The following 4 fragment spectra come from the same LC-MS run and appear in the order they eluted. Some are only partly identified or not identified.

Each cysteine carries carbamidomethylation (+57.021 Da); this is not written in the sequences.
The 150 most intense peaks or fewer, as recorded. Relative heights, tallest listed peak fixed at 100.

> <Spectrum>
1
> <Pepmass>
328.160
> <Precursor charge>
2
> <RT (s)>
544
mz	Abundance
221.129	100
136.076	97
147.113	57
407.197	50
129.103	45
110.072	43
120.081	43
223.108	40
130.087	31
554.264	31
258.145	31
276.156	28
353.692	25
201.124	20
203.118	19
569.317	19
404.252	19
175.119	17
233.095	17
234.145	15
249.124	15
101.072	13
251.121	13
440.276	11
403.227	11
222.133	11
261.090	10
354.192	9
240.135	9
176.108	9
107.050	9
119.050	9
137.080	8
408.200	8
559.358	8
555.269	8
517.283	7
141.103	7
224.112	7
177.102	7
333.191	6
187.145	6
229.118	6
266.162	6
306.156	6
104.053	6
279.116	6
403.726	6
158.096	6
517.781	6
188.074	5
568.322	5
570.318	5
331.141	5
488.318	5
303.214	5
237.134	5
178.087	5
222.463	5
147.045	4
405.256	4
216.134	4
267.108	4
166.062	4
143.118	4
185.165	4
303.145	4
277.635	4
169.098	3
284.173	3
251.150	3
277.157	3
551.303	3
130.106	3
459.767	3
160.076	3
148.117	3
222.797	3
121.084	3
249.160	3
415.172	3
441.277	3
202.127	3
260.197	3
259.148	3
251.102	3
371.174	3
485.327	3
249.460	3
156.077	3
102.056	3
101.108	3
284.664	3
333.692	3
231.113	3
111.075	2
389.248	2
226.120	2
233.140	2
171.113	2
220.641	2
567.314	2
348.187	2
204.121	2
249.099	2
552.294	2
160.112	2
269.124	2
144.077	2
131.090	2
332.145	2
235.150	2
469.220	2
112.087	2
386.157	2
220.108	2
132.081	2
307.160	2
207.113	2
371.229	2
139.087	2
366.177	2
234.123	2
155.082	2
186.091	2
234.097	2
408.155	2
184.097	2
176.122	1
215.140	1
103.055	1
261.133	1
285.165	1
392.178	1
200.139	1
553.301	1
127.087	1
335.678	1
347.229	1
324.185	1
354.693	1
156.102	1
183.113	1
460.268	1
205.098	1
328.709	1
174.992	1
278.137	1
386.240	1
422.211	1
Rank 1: none found

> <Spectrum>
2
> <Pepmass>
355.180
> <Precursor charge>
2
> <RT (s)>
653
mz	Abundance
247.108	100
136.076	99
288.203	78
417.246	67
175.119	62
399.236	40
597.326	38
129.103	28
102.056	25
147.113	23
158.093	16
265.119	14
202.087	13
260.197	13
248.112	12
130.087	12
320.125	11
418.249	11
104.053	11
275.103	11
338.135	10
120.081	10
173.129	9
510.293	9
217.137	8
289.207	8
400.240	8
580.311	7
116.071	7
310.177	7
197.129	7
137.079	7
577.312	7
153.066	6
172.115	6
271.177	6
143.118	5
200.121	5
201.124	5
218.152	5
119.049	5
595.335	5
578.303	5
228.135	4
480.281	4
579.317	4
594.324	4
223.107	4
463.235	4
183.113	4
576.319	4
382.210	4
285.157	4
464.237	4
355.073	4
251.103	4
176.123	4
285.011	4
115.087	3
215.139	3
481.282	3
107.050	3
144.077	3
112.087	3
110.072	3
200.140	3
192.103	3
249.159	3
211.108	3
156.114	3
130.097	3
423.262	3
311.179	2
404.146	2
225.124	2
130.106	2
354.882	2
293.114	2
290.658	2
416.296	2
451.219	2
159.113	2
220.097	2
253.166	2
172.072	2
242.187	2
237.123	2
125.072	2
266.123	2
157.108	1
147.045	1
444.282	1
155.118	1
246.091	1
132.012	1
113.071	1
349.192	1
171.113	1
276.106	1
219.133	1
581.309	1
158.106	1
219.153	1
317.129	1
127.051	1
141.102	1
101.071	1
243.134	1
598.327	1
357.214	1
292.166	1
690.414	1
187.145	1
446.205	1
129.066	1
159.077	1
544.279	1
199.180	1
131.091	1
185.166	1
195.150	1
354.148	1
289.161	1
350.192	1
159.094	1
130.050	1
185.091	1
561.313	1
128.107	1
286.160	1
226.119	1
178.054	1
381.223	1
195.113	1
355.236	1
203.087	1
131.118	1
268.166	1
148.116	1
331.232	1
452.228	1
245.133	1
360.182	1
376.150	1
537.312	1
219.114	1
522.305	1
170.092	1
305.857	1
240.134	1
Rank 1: unknown

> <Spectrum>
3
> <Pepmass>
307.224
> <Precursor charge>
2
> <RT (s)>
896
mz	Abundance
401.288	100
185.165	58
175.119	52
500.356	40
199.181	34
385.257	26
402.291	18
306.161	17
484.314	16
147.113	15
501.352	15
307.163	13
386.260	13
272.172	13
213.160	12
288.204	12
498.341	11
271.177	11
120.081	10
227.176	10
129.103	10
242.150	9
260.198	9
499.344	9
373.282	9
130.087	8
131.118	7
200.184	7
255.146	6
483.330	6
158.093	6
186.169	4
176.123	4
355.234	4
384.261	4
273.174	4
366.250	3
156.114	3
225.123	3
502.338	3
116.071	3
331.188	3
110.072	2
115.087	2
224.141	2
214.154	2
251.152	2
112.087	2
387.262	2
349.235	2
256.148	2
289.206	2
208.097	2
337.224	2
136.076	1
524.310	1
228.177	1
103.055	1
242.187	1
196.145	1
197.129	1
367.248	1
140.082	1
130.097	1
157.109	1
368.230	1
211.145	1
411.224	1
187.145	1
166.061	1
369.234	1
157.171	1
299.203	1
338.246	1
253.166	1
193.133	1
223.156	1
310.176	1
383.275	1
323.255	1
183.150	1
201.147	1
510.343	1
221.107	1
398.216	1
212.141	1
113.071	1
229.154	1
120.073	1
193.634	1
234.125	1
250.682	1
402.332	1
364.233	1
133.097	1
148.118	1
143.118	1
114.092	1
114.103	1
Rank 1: no peptide assigned

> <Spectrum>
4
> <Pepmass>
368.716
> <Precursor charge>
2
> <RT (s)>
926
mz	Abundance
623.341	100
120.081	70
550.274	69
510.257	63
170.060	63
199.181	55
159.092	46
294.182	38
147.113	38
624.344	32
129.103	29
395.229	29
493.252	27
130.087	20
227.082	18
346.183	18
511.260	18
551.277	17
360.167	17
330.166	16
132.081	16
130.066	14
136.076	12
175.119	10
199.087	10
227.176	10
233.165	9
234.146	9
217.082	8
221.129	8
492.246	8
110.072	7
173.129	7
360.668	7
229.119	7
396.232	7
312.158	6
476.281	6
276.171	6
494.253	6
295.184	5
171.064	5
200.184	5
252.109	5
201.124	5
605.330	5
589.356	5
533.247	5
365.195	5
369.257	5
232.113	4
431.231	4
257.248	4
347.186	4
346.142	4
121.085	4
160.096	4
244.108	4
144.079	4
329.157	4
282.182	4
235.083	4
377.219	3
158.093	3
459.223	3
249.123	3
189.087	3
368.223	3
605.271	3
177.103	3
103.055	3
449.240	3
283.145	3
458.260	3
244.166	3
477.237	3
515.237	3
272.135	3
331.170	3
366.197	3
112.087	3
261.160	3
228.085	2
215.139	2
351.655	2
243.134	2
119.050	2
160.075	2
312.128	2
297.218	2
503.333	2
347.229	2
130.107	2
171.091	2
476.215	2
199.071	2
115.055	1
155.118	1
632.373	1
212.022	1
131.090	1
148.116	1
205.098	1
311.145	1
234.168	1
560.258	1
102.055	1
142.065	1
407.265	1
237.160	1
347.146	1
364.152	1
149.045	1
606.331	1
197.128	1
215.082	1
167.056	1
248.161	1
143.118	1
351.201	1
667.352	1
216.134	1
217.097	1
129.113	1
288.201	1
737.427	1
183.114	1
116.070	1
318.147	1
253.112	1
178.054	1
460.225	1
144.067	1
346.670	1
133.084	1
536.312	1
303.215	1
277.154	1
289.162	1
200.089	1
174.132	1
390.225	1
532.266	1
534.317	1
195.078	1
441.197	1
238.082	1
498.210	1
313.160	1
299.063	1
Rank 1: not identified

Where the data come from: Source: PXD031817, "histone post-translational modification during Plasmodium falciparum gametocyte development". The sample analysed here came from Plasmodium falciparum 3D7. The peptides result from digestion with trypsin. The instrument in this experiment was Q Exactive Plus.